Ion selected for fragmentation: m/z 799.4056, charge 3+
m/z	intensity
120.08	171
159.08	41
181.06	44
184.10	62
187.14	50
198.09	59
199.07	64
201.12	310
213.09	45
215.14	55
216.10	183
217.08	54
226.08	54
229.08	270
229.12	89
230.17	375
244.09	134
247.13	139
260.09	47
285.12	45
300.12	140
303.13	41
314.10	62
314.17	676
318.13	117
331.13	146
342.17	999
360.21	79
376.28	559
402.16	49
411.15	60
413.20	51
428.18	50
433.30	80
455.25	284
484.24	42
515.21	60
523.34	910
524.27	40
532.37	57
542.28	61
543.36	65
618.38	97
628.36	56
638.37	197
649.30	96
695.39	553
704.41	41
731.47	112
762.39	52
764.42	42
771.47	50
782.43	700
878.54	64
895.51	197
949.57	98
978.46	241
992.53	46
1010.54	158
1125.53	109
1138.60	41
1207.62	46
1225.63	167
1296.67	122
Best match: (ac)-ADILSQSETLASQDLSGDFK(tmt) - 0.99
Mods: acetylation on the N-terminus and a TMT 6/10/11-plex tag on K20 | Chemical formula: C100[13C]4H167N24[15N]O39 | Theoretical neutral mass: 2395.1958 Da | Cleavages seen: 14 of 19 | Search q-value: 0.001 | Protein's organism: Homo sapiens | Observed mass: 2395.195 Da
Interpreted peaks:
120.08	171	F immonium
159.08	41	AS internal
181.06	44	n/a
184.10	62	n/a
187.14	50	TL-CO internal
198.09	59	SQ-H2O internal
199.07	64	SE-H2O internal
201.12	310	LS internal
213.09	45	n/a
215.14	55	TL internal
216.10	183	SQ internal
217.08	54	SE internal
226.08	54	n/a
229.08	270	b2
229.12	89	DI internal
230.17	375	whole tag
244.09	134	QD internal
247.13	139	n/a
260.09	47	SGD internal
285.12	45	SQS-H2O internal
300.12	140	SET-H2O internal
303.13	41	SQS internal
314.10	62	n/a
314.17	676	a3
318.13	117	SET internal
331.13	146	SQD internal
342.17	999	b3
360.21	79	n/a
376.28	559	y1
402.16	49	ASQD internal
411.15	60	n/a
413.20	51	n/a
428.18	50	n/a
433.30	80	n/a
455.25	284	b4
484.24	42	n/a
515.21	60	n/a
523.34	910	y2
524.27	40	b5-H2O
532.37	57	n/a
542.28	61	b5
543.36	65	n/a
618.38	97	n/a
628.36	56	n/a
638.37	197	y3
649.30	96	n/a
695.39	553	y4
704.41	41	n/a
731.47	112	n/a
762.39	52	n/a
764.42	42	y5-H2O
771.47	50	n/a
782.43	700	y5
878.54	64	n/a
895.51	197	y6
949.57	98	n/a
978.46	241	n/a
992.53	46	y7-H2O
1010.54	158	y7
1125.53	109	n/a
1138.60	41	y8
1207.62	46	y9-H2O
1225.63	167	y9
1296.67	122	y10

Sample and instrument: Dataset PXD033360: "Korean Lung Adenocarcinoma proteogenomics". Origin (species): Homo sapiens. The enzyme used for digestion was trypsin. Instrument and fragmentation method: Q Exactive, HCD.